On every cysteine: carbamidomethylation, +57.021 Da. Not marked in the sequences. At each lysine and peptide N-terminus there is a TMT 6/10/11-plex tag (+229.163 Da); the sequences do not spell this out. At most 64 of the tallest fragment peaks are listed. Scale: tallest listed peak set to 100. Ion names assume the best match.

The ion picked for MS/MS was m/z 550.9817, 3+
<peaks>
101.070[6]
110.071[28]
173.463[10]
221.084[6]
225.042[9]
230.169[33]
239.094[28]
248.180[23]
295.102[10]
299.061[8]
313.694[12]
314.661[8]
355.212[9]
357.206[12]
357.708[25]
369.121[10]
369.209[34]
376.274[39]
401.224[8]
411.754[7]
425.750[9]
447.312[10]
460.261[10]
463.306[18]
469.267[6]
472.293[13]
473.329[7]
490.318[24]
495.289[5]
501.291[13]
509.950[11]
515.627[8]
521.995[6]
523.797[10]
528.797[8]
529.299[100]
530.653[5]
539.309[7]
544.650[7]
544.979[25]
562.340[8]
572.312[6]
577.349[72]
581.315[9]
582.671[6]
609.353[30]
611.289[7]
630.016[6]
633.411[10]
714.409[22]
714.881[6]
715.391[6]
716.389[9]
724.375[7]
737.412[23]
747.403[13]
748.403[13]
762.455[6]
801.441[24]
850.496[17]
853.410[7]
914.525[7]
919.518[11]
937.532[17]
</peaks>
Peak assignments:
101.07,immonium Q
110.07,immonium H
230.17,cleaved tag
357.71,y4^2+
369.21,b4^2+
376.27,y1
401.22,y5^2+
425.75,b5^2+
460.26,b6-H2O^2+
469.27,b6^2+
472.29,b2
490.32,y2
528.80,b7-H2O^2+
544.98,precursor-H2O^3+
572.31,b8-H2O^2+
577.35,y3
581.32,b8^2+
609.35,b3
714.41,y4
737.41,b4
801.44,y5
850.50,b5
914.53,y6
919.52,b6-H2O
937.53,b6
Candidates:
1. LEHQLSHSNK, confident, 99%
Precursor mass error: -1.3 ppm
Protein match: Trehalose-6-phosphate synthase-like protein (CTHT_0049680, G0SBC0)
Neutral mass: 1649.923 Da

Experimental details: The analysed material came from Thermochaetoides thermophila. The sample: strain: CGMCC 3.17990; material: mycelium; medium: CCM medium; time: 3 days growth; temperature: 30, 50 and 55 °C mixed in one TMT set; fraction: 5. Enzymatic digestion was performed using trypsin. Fragment spectra were generated by HCD and measured on Q Exactive Plus.